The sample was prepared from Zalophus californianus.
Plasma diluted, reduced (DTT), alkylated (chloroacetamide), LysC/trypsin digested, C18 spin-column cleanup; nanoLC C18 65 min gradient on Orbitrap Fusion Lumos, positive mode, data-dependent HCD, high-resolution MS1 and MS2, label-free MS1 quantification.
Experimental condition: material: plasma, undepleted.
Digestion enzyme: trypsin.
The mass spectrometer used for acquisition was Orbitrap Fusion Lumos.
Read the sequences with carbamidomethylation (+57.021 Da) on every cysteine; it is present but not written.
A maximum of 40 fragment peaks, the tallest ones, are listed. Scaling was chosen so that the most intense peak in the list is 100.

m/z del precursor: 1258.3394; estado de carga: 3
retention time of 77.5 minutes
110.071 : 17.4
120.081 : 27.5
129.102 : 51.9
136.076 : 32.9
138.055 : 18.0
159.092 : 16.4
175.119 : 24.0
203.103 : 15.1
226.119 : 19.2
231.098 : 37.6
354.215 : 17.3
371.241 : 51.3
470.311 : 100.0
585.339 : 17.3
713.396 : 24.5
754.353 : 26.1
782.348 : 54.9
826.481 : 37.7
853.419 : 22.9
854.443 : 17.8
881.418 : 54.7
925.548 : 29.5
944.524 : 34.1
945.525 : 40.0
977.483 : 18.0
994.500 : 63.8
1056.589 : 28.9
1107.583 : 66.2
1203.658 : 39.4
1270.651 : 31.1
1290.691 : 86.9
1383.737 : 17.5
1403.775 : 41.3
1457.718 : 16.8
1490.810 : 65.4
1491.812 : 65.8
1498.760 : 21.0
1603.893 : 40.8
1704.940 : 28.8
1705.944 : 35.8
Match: TEVSNNHVLIYLDKVTNQTLSLSFMVLQDVPVR
Probability: 0.99
Mods: none; Elemental formula: C168H274N44O52S; Monoisotopic mass: 3771.9869 Da; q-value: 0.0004; From protein: Alpha-2-macroglobulin (LOC113922167, A0A6J2D0A8); Order not shown by the fragments: T1-E2, V3-H7, K14-Q18, P31-V32
Peak assignments: 110.071 immonium H, 120.081 immonium F, 136.076 immonium Y, 175.119 y1+, 203.103 a2+, 231.098 b2+, 354.215 y3-NH3+, 371.241 y3+, 470.311 y4+, 585.339 y5+, 713.396 y6+, 754.353 a7+, 782.348 b7+, 826.481 y7+, 853.419 a8+, 881.418 b8+, 925.548 y8+, 994.500 b9+, 1056.589 y9+, 1107.583 b10+, 1203.658 y10+, 1270.651 b11+, 1290.691 y11+, 1383.737 b12+, 1403.775 y12+, 1490.810 y13+, 1491.812 y13+ iso1, 1498.760 b13+, 1603.893 y14+, 1704.940 y15+, 1705.944 y15+ iso1